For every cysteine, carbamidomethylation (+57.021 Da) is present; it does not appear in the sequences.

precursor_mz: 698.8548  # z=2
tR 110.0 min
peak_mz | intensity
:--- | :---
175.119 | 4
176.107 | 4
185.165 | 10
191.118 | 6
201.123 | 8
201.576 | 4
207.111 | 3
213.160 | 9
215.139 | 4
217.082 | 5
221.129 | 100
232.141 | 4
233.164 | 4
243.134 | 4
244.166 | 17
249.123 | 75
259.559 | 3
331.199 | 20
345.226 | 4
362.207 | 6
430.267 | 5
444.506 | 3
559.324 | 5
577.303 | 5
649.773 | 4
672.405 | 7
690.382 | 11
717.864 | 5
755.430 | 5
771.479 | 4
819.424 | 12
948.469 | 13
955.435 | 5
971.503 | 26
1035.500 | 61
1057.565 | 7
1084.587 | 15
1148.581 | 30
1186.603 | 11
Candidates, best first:
  TFISEELM[Oxidation]VSPK (99%)
Molecular formula: C62H101N13O21S; Bonds covered: 9 of 11; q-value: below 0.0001; Source protein: Malate dehydrogenase 1 (mdh1, O67655); Residues: 169-180; Precursor neutral mass: 1395.695 Da; Stretches of unproven order: T1-F2, P11-K12
Labelled peaks: 244.166 y2; 331.199 y3; 430.267 y4; 577.303 y5; 690.382 y6; 819.424 y7; 948.469 y8; 1035.500 y9; 1148.581 y10; 249.123 b2; 362.207 b3; 755.430 y7-CH4SO; 971.503 y9-CH4SO; 1084.587 y10-CH4SO; 1186.603 b11-CH4SO; 221.129 a2; 201.123 internal-IS; 215.139 internal-EL-CO; 217.082 internal-SE; 243.134 internal-EL

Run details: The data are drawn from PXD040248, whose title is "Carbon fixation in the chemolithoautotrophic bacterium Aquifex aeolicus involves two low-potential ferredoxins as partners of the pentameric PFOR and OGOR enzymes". Material from Aquifex aeolicus was analysed. Sample conditions: strain: VF5; material: cells; medium: SME mineral medium with H2/CO2 and thiosulfate; time: late exponential phase; extract: soluble fraction. Protein cleavage by trypsin. Setup: Q Exactive, HCD.